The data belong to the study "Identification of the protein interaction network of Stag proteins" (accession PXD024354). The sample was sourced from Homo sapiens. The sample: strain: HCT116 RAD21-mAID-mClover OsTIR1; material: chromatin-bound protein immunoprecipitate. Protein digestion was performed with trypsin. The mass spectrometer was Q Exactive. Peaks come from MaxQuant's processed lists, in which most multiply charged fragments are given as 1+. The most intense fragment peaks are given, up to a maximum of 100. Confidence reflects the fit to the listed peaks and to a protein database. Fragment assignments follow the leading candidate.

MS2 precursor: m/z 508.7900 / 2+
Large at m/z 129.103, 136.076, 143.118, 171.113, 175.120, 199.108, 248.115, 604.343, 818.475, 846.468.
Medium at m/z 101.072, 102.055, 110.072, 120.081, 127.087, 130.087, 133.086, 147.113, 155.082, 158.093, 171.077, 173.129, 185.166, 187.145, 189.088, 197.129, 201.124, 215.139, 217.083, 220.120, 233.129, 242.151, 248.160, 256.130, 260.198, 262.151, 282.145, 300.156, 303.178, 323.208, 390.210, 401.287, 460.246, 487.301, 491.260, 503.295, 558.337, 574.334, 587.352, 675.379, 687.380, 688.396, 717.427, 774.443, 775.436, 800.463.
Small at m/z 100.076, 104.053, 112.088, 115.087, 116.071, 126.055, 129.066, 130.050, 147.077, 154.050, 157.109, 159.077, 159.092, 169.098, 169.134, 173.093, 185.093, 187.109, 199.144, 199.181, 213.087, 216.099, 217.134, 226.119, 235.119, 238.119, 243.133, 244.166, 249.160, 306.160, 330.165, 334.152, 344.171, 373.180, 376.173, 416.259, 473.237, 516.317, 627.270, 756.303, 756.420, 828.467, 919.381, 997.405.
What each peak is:
| m/z | ion |
|---|---|
| 175.120 | y1 |
| 401.287 | y3 |
| 516.317 | y4 |
| 587.352 | y5 |
| 688.396 | y6 |
| 775.436 | y7 |
| 846.468 | y8 |
| 171.113 | b2 |
| 242.151 | b3 |
| 157.109 | y1-H2O |
| 158.093 | y1-NH3 |
| 828.467 | y8-H2O |
| 143.118 | a2 |
| 300.156 | internal-ADL |
| 112.088 | immonium R-NH3 |
Hits:
#1 AVASTADLIR, high
Formula: C43H77N13O15
Calculated mass: 1015.5662 Da
Precursor mass error: -0.7 ppm
Matched intensity: 31%
Cleavages seen: 7 of 9
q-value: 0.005
Protein match: Ribosomal biogenesis protein LAS1L (LAS1L, Q9Y4W2)
Measured neutral mass: 1015.565 Da
Cleavage: one end was not made by the enzyme